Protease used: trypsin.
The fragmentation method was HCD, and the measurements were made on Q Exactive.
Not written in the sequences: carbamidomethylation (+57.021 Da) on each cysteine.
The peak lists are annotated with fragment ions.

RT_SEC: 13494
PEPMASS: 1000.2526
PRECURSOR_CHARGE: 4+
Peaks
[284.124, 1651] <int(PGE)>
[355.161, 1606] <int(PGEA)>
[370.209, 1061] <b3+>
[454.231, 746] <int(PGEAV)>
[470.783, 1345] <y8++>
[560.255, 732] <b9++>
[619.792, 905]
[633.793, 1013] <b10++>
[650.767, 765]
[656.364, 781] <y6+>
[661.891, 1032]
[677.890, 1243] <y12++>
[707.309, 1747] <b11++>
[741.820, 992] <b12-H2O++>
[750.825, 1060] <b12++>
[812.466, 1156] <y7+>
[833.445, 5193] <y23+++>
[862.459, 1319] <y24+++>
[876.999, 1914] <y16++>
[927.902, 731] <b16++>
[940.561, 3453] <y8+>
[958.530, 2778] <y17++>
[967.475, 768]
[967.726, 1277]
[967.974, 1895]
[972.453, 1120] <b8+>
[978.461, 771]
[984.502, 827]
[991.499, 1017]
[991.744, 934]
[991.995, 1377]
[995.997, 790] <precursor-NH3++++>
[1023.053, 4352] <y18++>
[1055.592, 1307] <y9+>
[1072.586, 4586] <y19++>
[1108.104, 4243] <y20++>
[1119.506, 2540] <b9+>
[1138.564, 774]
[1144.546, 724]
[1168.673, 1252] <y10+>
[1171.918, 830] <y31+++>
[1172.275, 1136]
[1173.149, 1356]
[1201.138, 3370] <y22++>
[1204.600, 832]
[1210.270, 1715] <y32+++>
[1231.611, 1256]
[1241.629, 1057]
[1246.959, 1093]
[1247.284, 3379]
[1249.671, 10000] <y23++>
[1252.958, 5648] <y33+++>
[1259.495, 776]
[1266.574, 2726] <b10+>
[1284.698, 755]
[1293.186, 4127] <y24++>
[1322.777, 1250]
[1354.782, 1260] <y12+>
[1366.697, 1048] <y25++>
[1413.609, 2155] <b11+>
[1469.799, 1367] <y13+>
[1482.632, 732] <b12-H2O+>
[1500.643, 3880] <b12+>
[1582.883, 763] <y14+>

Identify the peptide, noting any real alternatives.
IQQDTDRDFFM[Oxidation]SPGEAVEYGLIDSVIDKRPIQAVE (90%)

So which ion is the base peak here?
m/z 1249.671, ion y23++, the last 23 residues (PGEAVEYGLIDSVIDKRPIQAVE), charge 2+.

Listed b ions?
b3, b8, b9, b10, b11, b12 and b16.

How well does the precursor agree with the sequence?
The error is +9.9 ppm relative to the theoretical m/z of 1000.2427.